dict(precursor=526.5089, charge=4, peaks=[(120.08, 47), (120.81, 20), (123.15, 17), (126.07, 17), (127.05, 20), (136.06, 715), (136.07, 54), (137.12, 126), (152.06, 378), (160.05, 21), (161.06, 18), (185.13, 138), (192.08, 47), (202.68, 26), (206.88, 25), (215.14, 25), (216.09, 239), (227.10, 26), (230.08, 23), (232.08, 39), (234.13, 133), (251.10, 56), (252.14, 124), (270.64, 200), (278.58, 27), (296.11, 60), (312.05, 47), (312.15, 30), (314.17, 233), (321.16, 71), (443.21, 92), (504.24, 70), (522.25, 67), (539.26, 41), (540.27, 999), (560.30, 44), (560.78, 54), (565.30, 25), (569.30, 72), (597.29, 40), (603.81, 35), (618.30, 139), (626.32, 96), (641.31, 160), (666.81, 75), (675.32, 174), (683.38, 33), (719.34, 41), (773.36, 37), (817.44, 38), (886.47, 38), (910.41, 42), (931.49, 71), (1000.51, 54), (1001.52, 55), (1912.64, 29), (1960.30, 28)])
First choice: DK[+8.0142]S[+79.9663]PVR[+10.0083]EPIDNLTPEER[+10.0083] 99%
Modifications: a heavy SILAC label on K2, phosphorylation on S3, a heavy SILAC label on R6 and a heavy SILAC label on R17
Formula: C66[13C]18H140N15[15N]10O34P
Calculated mass: 2102.0040 Da
Mass error: +1.2 ppm
Matched intensity: 54%
Bonds covered: 11 of 16
Protein: RNA-binding protein 39 (RBM39, Q14498)
Protein positions: 134-150
Species: Homo sapiens
Order not fixed by the main ion series: D1-K2, S3-E7
What each peak is: y4 at 540.27 | y2 at 314.17 | y4^2+ at 270.64 | b11^2+ at 675.32 | y5 at 641.31 | b10^2+ at 618.30 | y1 at 185.13 | b2-H2O at 234.13 | b2 at 252.14 | b11-H3PO4^2+ at 626.32 | y3 at 443.21 | b11-NH3^2+ at 666.81 | b10-H3PO4^2+ at 569.30 | y5^2+ at 321.16 | b8^2+ at 504.24 | prec-NH3^4+ at 522.25 | b9^2+ at 560.78 | b7 at 910.41 | y5-H2O^2+ at 312.15 | EP internal at 227.10 | LT internal at 215.14 | DN internal at 230.08

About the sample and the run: Sample species: Homo sapiens. Instrument used: Orbitrap Fusion.